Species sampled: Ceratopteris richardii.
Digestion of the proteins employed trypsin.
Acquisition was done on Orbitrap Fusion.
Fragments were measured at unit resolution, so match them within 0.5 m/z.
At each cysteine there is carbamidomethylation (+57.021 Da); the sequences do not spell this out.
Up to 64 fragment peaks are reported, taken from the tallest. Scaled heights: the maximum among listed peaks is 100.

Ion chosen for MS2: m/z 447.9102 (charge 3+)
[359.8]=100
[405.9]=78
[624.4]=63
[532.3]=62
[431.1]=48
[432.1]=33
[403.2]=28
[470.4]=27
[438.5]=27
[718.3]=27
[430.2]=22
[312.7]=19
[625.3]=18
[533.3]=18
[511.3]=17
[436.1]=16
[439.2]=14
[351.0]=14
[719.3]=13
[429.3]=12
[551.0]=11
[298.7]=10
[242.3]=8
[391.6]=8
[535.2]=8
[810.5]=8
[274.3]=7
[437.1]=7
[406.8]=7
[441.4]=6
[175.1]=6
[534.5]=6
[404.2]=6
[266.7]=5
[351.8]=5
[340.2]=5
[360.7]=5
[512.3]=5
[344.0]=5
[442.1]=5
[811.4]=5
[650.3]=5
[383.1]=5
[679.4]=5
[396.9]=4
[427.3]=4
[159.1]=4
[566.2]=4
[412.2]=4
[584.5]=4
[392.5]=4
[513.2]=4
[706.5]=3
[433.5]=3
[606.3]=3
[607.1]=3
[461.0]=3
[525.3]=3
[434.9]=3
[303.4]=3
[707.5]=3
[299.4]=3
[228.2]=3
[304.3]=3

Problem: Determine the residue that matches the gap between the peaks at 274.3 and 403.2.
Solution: Subtraction gives 128.9, which matches the residue mass of glutamate (E) (129.0).

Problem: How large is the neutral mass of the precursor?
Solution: Subtract 1.00728 from the m/z and multiply the result by 3: 1340.709 Da.

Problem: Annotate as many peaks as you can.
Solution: 175.1 = y1 +R | 274.3 = y2 +V | 403.2 = y3 +E | 532.3 = y4 +E | 718.3 = y5 +W | 359.8 = y5^2 | 551.0 = y9^2 | 242.3 = b2 +KL | 511.3 = b5 +PDG | 624.4 = b6 +L | 312.7 = b6^2 | 810.5 = b7 +W | 405.9 = b7^2 | 470.4 = b8^2 +E | 584.5 = b10^2 +EV | 606.3 = b6-18 | 159.1 = W immonium | 404.2 = y3 isotope | 512.3 = b5 isotope | 533.3 = y4 isotope | 625.3 = b6 isotope | 719.3 = y5 isotope | 811.4 = b7 isotope

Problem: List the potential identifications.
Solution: KLPDGLWEEVR - 99%

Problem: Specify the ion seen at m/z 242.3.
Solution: The signal at m/z 242.3 is annotated b2: the first 2 residues (KL), charge 1+.

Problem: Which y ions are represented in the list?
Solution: y1, y2, y3, y4, y5 and y9.

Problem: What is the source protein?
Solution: Pyruvate, phosphate dikinase (KP509_21G000900, A0A8T2S8S2), residues 142 to 152.

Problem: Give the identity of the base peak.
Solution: m/z 359.8 corresponds to y5^2, i.e. the last 5 residues (WEEVR), charge 2+.